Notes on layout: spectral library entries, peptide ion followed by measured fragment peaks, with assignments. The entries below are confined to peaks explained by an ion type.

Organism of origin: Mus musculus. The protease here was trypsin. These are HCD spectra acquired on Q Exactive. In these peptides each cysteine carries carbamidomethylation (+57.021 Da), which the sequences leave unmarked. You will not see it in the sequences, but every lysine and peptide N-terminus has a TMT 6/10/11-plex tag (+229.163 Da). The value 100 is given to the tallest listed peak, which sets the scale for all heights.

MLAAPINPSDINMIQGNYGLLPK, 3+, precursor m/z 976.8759
[101.071 1] "immonium Q"
[136.076 2] "immonium Y"
[183.149 2] "int. PI-CO"
[186.087 1] "int. QG"
[211.144 2] "int. PI"
[212.103 2] "int. NP"
[218.096 2] "int. NM-CO"
[228.134 4] "int. IN"
[230.170 20] "tag ion"
[242.150 1] "int. IQ"
[246.090 2] "int. NM"
[282.108 7] "int. PSD-H2O"
[300.119 17] "int. PSD"
[300.129 2] "int. QGN"
[325.187 8] "int. PIN"
[333.215 2] "a1"
[335.135 3] "int. GNY"
[359.174 2] "int. INM"
[361.210 7] "b1"
[376.275 18] "y1"
[413.202 3] "int. PSDI"
[414.162 5] "int. NPSD"
[446.299 3] "a2"
[473.328 100] "y2"
[474.295 12] "b2"
[527.246 11] "int. PSDIN"
[545.332 29] "b3"
[568.401 2] "y3-H2O"
[586.412 16] "y3"
[588.373 3] "a4"
[616.369 60] "b4"
[624.297 5] "int. PINPSD"
[658.286 5] "int. PSDINM"
[699.495 2] "y4"
[713.421 5] "b5"
[756.517 13] "y5"
[798.510 4] "a6"
[826.505 21] "b6"
[912.552 6] "a7"
[919.581 4] "y6"
[940.548 42] "b7"
[1033.622 1] "y7"
[1090.648 5] "y8"
[1218.704 4] "y9"
[1239.660 8] "b10"
[1352.742 3] "b11"
[1466.783 3] "b12"
Certainty: firm, 99%